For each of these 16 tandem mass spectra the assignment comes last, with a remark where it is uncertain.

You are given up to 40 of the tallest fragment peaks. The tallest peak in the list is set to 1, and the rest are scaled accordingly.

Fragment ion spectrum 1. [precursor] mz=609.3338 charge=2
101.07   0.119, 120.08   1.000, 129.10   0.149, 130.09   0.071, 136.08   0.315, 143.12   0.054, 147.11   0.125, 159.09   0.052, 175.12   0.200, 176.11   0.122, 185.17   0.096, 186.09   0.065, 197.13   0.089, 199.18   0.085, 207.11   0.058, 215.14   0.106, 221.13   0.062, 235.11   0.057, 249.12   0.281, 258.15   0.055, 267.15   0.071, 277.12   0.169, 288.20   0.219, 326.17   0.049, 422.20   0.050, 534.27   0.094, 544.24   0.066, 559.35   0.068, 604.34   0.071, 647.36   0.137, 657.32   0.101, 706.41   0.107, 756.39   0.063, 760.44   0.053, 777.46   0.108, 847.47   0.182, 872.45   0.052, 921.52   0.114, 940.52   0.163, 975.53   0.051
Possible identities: {"ELQSLLMDLR": "near certain"}
Modified residues: none; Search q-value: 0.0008; Observed mass: 1216.653 Da; Residues whose order the peaks leave open: E1-L2, M7-D8
Labelled peaks:
101.07,imm. Q
175.12,y1
215.14,a2
288.20,y2
534.27,y4
647.36,y5
760.44,y6
847.47,y7
975.53,y8

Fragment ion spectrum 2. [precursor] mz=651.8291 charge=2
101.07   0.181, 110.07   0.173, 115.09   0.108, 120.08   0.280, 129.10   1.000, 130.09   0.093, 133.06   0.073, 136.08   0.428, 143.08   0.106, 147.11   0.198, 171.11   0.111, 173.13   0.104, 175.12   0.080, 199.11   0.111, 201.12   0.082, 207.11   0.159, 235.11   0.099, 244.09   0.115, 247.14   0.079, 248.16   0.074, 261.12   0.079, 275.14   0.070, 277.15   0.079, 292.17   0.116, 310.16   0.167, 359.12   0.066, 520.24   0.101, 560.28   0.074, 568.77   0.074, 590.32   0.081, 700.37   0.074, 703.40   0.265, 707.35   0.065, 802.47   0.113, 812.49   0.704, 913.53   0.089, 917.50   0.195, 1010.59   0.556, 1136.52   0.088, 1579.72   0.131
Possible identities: {"AADQDVLNEVTK": "near certain"}
Modified residues: none; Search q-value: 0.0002; Observed mass: 1301.644 Da; Residues whose order the peaks leave open: D3-Q4, N8-V10
Labelled peaks:
101.07,imm. Q
115.09,a2
129.10,y1-H2O
130.09,y1-NH3
143.08,b2
147.11,y1
248.16,y2
590.32,y5
703.40,y6
802.47,y7
917.50,y8

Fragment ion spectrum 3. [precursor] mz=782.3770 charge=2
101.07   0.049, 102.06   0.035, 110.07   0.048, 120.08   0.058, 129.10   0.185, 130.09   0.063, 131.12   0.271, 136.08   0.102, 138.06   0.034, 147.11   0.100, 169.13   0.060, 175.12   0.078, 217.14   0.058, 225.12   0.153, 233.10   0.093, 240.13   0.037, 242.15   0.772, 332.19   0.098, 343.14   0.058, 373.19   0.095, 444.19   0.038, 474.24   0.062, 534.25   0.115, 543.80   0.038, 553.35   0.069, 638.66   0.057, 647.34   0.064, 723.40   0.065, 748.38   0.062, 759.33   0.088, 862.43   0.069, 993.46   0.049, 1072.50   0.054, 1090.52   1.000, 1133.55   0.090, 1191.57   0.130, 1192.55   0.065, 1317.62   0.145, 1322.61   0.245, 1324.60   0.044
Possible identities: {"LQMTPMNTLSDGQK": "near certain"}
Modified residues: none; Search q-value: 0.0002; Observed mass: 1562.739 Da; Residues whose order the peaks leave open: L1-Q2, S10-D11, G12-Q13
Labelled peaks:
101.07,imm. Q
129.10,y1-H2O
130.09,y1-NH3
147.11,y1
225.12,b2-NH3
233.10,internal MT
242.15,b2
332.19,y3
343.14,internal PMN
373.19,b3
444.19,internal TPMN
474.24,b4
534.25,y5
647.34,y6
748.38,y7
862.43,y8
993.46,y9
1072.50,y10-H2O
1090.52,y10
1191.57,y11
1322.61,y12

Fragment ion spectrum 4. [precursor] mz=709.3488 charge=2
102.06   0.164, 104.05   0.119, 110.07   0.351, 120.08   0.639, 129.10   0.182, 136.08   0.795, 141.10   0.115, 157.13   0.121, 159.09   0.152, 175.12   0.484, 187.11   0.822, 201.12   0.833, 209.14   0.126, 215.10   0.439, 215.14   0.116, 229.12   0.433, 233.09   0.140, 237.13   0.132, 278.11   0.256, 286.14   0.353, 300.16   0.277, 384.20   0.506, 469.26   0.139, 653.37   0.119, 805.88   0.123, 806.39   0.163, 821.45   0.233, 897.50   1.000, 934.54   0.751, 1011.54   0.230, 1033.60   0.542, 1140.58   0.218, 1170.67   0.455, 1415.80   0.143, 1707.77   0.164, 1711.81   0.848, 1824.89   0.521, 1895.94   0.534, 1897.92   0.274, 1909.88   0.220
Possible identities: {"YNENPFALFFR": "near certain"}
Modified residues: none; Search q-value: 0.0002; Observed mass: 1416.683 Da; Residues whose order the peaks leave open: Y1-N2, P5-F6, A7-L8
Labelled peaks:
102.06,imm. E
120.08,imm. F
136.08,imm. Y
175.12,y1
278.11,b2
469.26,y3
653.37,y5
897.50,y7
1011.54,y8
1140.58,y9

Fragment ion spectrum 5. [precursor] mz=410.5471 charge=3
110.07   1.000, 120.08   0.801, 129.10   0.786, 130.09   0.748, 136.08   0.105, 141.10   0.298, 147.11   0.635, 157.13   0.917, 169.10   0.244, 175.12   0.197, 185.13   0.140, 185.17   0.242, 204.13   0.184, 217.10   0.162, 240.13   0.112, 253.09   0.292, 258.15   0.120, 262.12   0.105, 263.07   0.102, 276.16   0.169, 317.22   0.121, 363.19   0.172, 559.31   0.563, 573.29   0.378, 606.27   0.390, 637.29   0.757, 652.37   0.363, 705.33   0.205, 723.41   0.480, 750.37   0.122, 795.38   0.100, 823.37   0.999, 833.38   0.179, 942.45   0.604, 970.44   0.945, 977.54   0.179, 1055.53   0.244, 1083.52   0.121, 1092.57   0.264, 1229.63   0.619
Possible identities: {"HDVGREEFLK": "near certain"}
Modified residues: none; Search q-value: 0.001; Observed mass: 1228.619 Da; Residues whose order the peaks leave open: V3-E7
Labelled peaks:
110.07,imm. H
120.08,imm. F
129.10,y1-H2O
130.09,y1-NH3
147.11,y1
204.13,y3²⁺
253.09,b2
795.38,a7
823.37,b7
942.45,a8
970.44,b8
977.54,y8
1055.53,a9
1083.52,b9
1092.57,y9
1229.63,precursor

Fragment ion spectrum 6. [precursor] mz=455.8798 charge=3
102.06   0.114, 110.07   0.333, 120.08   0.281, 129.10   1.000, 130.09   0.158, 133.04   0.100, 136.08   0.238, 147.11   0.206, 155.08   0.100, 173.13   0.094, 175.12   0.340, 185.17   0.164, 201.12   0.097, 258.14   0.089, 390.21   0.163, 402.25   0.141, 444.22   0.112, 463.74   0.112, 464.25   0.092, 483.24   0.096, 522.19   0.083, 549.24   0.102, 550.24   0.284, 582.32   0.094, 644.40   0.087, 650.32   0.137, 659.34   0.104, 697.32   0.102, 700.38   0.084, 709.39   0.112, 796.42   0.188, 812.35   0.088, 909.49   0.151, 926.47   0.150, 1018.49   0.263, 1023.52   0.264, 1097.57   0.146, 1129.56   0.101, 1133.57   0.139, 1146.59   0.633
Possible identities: {"ADKLC(cam)EVC(cam)GASR": "very likely"}
Modified residues: carbamidomethylation on C5 and carbamidomethylation on C8; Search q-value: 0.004; Observed mass: 1364.618 Da; Residues whose order the peaks leave open: A1-V7, G9-S11
Labelled peaks:
102.06,imm. E
133.04,imm. C(cam)
175.12,y1
390.21,y4
550.24,y5

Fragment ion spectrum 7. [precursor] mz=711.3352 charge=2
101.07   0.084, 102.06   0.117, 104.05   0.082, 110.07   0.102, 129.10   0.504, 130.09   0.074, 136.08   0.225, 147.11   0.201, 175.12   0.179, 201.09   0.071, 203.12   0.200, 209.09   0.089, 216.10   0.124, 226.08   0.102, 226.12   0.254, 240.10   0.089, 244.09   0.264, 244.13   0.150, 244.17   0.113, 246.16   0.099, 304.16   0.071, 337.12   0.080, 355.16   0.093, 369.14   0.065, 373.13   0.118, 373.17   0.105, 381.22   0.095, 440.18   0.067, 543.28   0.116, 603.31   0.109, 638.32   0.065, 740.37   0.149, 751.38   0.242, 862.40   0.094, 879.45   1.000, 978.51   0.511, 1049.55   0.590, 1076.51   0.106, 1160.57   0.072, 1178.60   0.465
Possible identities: {"(pyro)-QQEAELHAVEER": "very likely", "NEEAVQNYVEAR": "long shot"}
Different peptides fit this precursor.
Modified residues: cyclisation to pyroglutamate on the N-terminus; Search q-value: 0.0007; Observed mass: 1420.656 Da; Residues whose order the peaks leave open: Q1-Q2, E5-L6, A8-E10
Labelled peaks (best match):
101.07,imm. Q
102.06,imm. E
110.07,imm. H
175.12,y1
240.10,b2
304.16,y2
369.14,b3
440.18,b4
603.31,y5
740.37,y6

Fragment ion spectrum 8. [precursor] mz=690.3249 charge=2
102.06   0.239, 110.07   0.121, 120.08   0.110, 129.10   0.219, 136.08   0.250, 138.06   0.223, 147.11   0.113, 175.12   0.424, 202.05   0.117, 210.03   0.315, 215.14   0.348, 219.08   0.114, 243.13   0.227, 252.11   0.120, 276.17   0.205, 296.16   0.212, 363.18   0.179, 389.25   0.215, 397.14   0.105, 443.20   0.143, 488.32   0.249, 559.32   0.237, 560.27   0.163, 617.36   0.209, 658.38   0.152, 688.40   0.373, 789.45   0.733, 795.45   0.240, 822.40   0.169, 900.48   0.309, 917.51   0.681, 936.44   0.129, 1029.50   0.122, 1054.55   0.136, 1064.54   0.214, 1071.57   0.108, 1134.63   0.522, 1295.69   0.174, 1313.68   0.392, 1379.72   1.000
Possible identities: {"LSENNMSQIGMR": "very likely"}
Modified residues: none; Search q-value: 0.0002; Observed mass: 1378.635 Da; Residues whose order the peaks leave open: L1-N4, M6-I9, G10-M11
Labelled peaks:
102.06,imm. E
175.12,y1
363.18,y3
822.40,y7
936.44,y8

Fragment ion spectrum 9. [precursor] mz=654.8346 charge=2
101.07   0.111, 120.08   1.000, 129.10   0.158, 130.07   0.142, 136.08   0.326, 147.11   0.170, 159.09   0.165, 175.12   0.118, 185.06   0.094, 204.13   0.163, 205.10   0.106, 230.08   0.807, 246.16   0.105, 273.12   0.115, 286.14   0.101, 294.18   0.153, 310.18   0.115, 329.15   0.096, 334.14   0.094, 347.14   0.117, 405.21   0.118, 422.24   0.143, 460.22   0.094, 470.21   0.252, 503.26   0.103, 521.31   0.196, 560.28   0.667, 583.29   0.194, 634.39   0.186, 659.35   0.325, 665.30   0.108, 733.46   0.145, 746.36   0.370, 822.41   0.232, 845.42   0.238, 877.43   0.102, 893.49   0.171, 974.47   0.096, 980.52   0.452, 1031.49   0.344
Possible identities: {"DNVSC(cam)VIVQFK": "near certain"}
Modified residues: carbamidomethylation on C5; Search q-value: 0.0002; Observed mass: 1307.655 Da; Residues whose order the peaks leave open: D1-N2
Labelled peaks:
101.07,imm. Q
120.08,imm. F
129.10,y1-H2O
147.11,y1
230.08,b2
294.18,y2
329.15,b3
347.14,internal VSC(cam)
405.21,y3-NH3
422.24,y3
460.22,internal SC(cam)VI
521.31,y4
634.39,y5
733.46,y6
893.49,y7
980.52,y8

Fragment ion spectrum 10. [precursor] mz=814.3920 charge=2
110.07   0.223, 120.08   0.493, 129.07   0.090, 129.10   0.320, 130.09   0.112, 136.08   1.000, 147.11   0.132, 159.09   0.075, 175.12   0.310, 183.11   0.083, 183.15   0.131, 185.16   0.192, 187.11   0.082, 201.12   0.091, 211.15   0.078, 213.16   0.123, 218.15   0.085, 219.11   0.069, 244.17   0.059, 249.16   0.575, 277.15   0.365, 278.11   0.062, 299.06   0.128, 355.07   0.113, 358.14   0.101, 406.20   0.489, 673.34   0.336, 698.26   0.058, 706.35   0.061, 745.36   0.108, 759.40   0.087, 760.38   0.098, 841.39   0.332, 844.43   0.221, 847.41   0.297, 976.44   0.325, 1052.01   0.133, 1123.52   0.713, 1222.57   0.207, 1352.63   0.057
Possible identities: {"YIEVFESSPAAMQR": "near certain"}
Modified residues: none; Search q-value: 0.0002; Observed mass: 1626.769 Da; Residues whose order the peaks leave open: Y1-I2, V4-F5, P9-A10, A11-Q13
Labelled peaks:
120.08,imm. F
136.08,imm. Y
175.12,y1
249.16,a2
277.15,b2
406.20,b3
673.34,y6
760.38,y7
847.41,y8
976.44,y9
1123.52,b10
1222.57,y11

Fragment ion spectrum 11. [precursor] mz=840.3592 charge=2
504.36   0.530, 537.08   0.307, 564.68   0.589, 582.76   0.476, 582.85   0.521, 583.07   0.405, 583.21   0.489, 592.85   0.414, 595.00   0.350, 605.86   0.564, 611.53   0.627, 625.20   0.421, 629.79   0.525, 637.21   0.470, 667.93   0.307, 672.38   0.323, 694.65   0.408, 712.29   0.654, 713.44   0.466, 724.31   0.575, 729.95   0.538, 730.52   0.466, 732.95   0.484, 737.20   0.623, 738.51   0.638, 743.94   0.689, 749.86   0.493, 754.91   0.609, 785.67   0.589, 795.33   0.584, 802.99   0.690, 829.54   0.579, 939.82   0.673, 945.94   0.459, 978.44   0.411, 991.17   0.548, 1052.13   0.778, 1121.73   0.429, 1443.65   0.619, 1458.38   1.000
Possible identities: {"NDATGNEPTSSSETGGR": "toss-up"}
Observed mass: 1678.704 Da
Labelled peaks:
978.44,y10

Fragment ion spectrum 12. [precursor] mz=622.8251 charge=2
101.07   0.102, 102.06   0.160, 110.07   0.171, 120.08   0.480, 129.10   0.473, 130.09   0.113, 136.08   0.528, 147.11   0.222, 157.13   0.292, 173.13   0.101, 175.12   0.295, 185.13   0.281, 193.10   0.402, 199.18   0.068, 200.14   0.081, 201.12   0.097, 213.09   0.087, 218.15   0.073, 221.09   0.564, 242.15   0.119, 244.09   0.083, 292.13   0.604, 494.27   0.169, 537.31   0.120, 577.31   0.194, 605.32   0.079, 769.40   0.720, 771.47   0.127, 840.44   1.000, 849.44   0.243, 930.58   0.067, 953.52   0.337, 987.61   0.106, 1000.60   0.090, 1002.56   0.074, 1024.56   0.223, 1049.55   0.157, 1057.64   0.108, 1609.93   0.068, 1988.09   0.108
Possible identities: {"GYALAFQTAFR": "near certain"}
Modified residues: none; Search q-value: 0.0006; Observed mass: 1243.636 Da; Residues whose order the peaks leave open: G1-Y2, F6-Q7, T8-F10
Labelled peaks:
101.07,imm. Q
120.08,imm. F
136.08,imm. Y
157.13,internal AL-CO
175.12,y1
185.13,internal AL
193.10,a2
221.09,b2
292.13,b3
494.27,y4
769.40,y6
840.44,y7
953.52,y8
1024.56,y9

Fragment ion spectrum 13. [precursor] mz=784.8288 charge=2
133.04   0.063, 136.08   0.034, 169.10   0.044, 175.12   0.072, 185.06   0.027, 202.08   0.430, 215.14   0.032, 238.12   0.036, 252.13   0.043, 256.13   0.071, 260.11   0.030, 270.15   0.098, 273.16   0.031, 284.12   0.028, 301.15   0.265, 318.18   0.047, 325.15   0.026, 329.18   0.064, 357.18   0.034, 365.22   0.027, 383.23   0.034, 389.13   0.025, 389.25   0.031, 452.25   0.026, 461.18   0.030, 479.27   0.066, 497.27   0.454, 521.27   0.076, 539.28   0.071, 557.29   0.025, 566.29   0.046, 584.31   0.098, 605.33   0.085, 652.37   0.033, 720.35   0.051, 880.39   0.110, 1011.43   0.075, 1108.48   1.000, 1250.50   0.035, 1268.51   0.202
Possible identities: {"SNVC(cam)PMC(cam)DSETLR": "near certain"}
Modified residues: carbamidomethylation on C4 and carbamidomethylation on C7; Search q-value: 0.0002; Observed mass: 1567.643 Da; Residues whose order the peaks leave open: S1-N2, S9-E10, T11-L12
Labelled peaks:
133.04,imm. C(cam)
175.12,y1
185.06,b2-NH3
202.08,b2
215.14,internal TL
260.11,internal VC(cam)
273.16,a3
284.12,b3-NH3
301.15,b3
389.13,internal C(cam)PM
389.25,y3
461.18,b4
605.33,y5
720.35,y6
880.39,y7
1011.43,y8
1108.48,y9
1250.50,y10-H2O
1268.51,y10

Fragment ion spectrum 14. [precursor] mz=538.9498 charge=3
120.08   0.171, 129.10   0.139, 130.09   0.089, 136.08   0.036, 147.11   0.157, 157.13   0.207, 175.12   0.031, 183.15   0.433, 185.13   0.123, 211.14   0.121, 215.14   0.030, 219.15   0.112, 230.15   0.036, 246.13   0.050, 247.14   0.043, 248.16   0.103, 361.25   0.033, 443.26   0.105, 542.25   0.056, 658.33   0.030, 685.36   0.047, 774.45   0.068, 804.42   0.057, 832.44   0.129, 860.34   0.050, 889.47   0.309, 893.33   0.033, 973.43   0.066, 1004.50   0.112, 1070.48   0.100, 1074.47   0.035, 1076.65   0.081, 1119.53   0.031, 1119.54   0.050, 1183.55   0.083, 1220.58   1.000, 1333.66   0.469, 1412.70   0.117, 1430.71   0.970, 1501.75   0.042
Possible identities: {"LAPITDDDRQELTK": "near certain"}
Modified residues: none; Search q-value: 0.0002; Observed mass: 1613.828 Da; Residues whose order the peaks leave open: R9-E11
Labelled peaks:
129.10,y1-H2O
130.09,y1-NH3
147.11,y1
157.13,a2
183.15,internal PI-CO
185.13,b2
211.14,internal PI
215.14,internal IT
230.15,y2-H2O
248.16,y2
361.25,y3
542.25,internal PITDD
658.33,y11-H2O²⁺
774.45,y6
889.47,y7
1004.50,y8
1119.53,y9
1220.58,y10
1333.66,y11
1412.70,y12-H2O
1430.71,y12
1501.75,y13

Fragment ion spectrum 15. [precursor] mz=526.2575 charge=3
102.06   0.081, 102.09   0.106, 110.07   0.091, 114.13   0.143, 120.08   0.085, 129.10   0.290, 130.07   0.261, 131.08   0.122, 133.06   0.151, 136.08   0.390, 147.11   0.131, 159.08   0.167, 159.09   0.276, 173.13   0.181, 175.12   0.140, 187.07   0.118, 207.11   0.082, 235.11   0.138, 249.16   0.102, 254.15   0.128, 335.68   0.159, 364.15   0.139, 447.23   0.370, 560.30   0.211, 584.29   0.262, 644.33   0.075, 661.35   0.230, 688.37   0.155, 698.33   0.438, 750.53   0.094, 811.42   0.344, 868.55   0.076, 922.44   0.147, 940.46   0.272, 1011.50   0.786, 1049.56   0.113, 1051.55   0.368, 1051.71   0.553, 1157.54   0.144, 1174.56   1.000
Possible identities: {"SKEEAANWTLDNAK": "toss-up"}
Observed mass: 1575.751 Da
Labelled peaks:
102.06,imm. E
129.10,y1-H2O
147.11,y1
159.09,imm. W
560.30,y5
644.33,y6-NH3
661.35,y6

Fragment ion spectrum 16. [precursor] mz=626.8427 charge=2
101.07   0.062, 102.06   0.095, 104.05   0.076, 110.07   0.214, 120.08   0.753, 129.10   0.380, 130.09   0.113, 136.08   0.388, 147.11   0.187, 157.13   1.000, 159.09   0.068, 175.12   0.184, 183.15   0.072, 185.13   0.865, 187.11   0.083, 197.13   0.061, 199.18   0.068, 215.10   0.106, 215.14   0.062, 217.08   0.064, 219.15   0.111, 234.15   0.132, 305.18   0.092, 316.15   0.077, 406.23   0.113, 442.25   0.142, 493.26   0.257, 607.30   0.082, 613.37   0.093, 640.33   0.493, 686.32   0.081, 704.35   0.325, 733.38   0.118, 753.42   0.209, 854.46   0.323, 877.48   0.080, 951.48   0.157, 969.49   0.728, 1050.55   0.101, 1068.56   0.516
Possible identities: {"ALVDTLFSTASK": "near certain"}
Modified residues: none; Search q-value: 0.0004; Observed mass: 1251.671 Da; Residues whose order the peaks leave open: A1-L2
Labelled peaks:
120.08,imm. F
129.10,y1-H2O
130.09,y1-NH3
147.11,y1
157.13,a2
185.13,b2
187.11,internal VD-CO
197.13,internal TL-H2O
215.10,internal VD
215.14,internal TL
217.08,internal DT
234.15,y2
305.18,y3
316.15,internal VDT
406.23,y4
493.26,y5
640.33,y6
753.42,y7
854.46,y8
951.48,y9-H2O
969.49,y9
1050.55,y10-H2O
1068.56,y10

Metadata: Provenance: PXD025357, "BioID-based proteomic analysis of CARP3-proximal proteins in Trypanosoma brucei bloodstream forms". The sample material stems from Trypanosoma brucei. Digestion: trypsin. MS instrument: Q Exactive. These are deconvoluted peaks, so an ion of higher charge, the precursor included, can appear at its 1+ m/z.